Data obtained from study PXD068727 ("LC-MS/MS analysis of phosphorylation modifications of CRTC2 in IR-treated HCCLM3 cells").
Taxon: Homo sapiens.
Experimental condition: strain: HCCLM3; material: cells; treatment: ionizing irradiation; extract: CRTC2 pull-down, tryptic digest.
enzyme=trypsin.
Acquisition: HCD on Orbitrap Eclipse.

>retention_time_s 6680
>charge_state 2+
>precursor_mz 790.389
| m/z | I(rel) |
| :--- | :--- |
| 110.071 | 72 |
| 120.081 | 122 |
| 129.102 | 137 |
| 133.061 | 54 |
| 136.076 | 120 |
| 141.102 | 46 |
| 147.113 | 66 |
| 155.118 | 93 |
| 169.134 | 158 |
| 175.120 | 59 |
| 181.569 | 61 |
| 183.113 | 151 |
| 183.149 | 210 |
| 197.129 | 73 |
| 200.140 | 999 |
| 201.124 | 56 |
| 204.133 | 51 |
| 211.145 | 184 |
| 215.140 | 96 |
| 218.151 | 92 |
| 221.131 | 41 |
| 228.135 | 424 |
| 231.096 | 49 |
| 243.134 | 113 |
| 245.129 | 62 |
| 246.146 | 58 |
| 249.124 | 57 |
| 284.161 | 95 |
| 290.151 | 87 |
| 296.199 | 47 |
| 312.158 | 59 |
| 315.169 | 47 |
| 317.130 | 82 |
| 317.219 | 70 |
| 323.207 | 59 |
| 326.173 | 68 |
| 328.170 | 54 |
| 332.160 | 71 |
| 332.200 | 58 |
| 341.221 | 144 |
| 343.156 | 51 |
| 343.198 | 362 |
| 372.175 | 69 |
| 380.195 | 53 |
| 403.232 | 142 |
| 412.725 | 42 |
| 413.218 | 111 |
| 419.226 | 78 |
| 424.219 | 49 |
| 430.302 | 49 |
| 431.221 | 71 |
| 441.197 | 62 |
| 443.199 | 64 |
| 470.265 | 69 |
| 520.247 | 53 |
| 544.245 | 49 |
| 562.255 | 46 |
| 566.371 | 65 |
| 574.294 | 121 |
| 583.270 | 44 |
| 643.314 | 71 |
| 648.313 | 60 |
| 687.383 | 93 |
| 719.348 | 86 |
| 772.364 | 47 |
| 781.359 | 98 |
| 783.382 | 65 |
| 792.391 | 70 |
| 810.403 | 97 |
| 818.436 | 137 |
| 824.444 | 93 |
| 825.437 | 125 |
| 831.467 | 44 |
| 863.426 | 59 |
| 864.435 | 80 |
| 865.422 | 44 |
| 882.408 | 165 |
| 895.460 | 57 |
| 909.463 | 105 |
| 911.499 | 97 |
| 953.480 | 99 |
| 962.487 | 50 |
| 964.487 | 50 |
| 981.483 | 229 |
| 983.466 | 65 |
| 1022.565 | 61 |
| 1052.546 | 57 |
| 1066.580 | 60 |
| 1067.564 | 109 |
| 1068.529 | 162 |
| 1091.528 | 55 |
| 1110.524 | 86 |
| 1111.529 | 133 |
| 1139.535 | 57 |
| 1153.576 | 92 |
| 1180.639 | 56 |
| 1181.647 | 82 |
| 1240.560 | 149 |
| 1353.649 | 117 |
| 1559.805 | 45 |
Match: NILEESLC(cys)ELVAK, highly likely, 85%; other, less likely, 15%
PTMs: cysteinylation on C8 | Elemental formula: C66H114N16O24S2 | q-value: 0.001 | Source protein: DNA-dependent protein kinase catalytic subunit (PRKDC, P78527) | Protein positions: 2335-2347 | Species: Homo sapiens | Order not shown by the fragments: N1-I2, S6-L7, C8-E9
Ions assigned: 129.10 [y(1)-18] | 147.11 [y(1)] | 200.14 [a(2)] | 201.12 [y(2)-17] | 218.15 [y(2)] | 228.14 [b(2)] | 317.22 [y(3)] | 323.21 [b(3)-18] | 341.22 [b(3)] | 372.18 [internal-LEE] | 430.30 [y(4)] | 470.27 [b(4)] | 781.36 [y(6)] | 981.48 [y(8)] | 1110.52 [y(9)]